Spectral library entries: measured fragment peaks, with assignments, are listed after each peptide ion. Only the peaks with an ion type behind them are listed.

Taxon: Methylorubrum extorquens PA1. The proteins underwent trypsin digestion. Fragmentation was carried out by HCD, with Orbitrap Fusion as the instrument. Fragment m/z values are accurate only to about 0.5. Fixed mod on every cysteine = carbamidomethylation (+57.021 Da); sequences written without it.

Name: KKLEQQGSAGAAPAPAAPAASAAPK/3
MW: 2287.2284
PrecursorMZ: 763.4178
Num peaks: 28
244.14 42 y2
392.30 40 y9^2
473.24 34 y5
476.36 999 y11^2
499.34 50 b4
514.44 40 b10^2
540.80 87 b11-18^2
549.89 113 b11^2
560.25 103 y13^2
576.59 124 b12-18^2 or b19-18^3
585.47 348 b12^2
596.20 81 y14^2
615.38 39 y7
634.04 120 b13^2
669.64 199 b14^2
712.47 422 y8
713.54 153 y8 isotope
753.40 47 b16^2
783.50 143 y9
784.47 77 y9 isotope
854.55 53 y10
951.55 462 y11
1022.59 48 y12
1098.69 56 b11
1119.68 261 y13
1120.66 155 y13 isotope
1169.61 223 b12
1170.61 131 b12 isotope
Match probability: 99%

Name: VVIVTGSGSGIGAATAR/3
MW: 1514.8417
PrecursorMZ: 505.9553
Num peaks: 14
171.10 317 a2
175.23 285 y1
199.16 245 b2
312.23 142 b3
347.14 104 y3
418.19 350 y4
429.15 85 b10^2
471.28 120 y5-18
546.30 999 y6
547.30 295 y6 isotope
585.57 91 b14^2
659.40 119 y7
671.49 82 b16^2
800.45 100 b9
Match probability: 99%

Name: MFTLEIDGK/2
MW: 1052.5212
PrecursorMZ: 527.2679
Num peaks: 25
120.25 178 immonium F
129.18 35 y1-18
147.22 35 y1
186.21 49 y2-18
187.20 72 y2-17
204.15 259 y2
251.00 999 a2
279.12 253 b2
301.18 41 y3-18
319.17 131 y3
362.16 61 b3-18
380.13 59 b3
414.31 118 y4-18
432.30 131 y4
433.15 28 y4 isotope
543.28 34 y5-18
561.36 219 y5
562.21 42 y5 isotope
674.52 184 y6
675.44 49 y6 isotope
775.53 659 y7
776.56 128 y7 isotope
832.46 30 b7-18
904.55 110 y8-18
922.48 193 y8
Match probability: 99%